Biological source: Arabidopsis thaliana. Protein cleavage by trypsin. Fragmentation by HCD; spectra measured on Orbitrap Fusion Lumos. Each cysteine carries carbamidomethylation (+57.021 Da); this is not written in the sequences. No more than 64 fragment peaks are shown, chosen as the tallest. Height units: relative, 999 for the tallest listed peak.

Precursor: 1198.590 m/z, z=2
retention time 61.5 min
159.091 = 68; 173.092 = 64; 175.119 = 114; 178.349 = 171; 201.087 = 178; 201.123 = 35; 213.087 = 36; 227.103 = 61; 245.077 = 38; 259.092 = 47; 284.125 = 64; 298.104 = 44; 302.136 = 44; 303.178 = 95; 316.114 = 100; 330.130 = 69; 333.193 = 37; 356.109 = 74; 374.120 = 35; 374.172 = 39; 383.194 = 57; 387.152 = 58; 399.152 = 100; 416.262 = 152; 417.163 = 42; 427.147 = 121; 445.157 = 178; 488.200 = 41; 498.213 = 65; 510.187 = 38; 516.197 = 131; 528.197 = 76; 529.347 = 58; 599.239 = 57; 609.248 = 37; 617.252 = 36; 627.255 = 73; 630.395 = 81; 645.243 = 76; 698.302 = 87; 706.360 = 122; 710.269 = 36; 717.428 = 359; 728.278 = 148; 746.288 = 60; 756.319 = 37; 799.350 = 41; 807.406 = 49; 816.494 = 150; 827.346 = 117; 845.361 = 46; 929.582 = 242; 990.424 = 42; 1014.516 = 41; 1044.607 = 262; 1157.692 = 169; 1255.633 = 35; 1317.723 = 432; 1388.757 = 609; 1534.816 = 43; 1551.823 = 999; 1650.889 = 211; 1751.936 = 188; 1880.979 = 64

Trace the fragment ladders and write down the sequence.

The precursor m/z of 1198.590 at charge 2+ translates to a neutral mass of 2395.165 Da.

y series read C-terminus first; origin at water plus a proton (19.018):
y1 175.119: +156.101 = R
y2 303.178: +128.059 = Q
y3 416.262: +113.084 = L/I
y4 529.347: +113.085 = L/I
y5 630.395: +101.048 = T
y6 717.428: +87.033 = S
y7 816.494: +99.066 = V
y8 929.582: +113.088 = L/I
y9 1044.607: +115.025 = D
y10 1157.692: +113.085 = L/I
y11 1317.723: +160.031 = C(+57.02)
y12 1388.757: +71.034 = A
y13 1551.823: +163.066 = Y
y14 1650.889: +99.066 = V
y15 1751.936: +101.047 = T
y16 1880.979: +129.043 = E
Subtracting the last y ion from MH+: 515.19 = a gap of unknown composition

b series, read from the N-terminus, starting from a proton (1.007):
b2 201.087: +200.080 = possibly A + E
b3 330.130: +129.043 = E
b4 445.157: +115.027 = D
b5 516.197: +71.040 = A
b6 645.243: +129.046 = E
b7 746.288: +101.045 = T
b8 845.361: +99.073 = V

Combined: (200.080 Da)EDAETVYACLDLVSTLLQR. These steps give only the mass of each gap. Read L as L or I.

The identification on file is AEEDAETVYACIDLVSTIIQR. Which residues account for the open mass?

Gap 200.080 -> AE (200.080)
Total: 2395.158 Da calculated, 2395.165 Da from the precursor.

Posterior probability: 99%
Annotation:
173.09  a2
175.12  y1
201.09  b2
201.12  internal TV
245.08  internal ED
259.09  internal EE
298.10  internal EDA-H2O
302.14  a3
303.18  y2
316.11  internal EDA
330.13  b3
356.11  internal EED-H2O
374.12  internal EED
416.26  y3
417.16  a4
427.15  b4-H2O
445.16  b4
488.20  a5
516.20  b5
529.35  y4
630.40  y5
645.24  b6
717.43  y6
728.28  b7-H2O
746.29  b7
816.49  y7
827.35  b8-H2O
845.36  b8
929.58  y8
1044.61  y9
1157.69  y10
1317.72  y11
1388.76  y12
1551.82  y13
1650.89  y14
1751.94  y15
1880.98  y16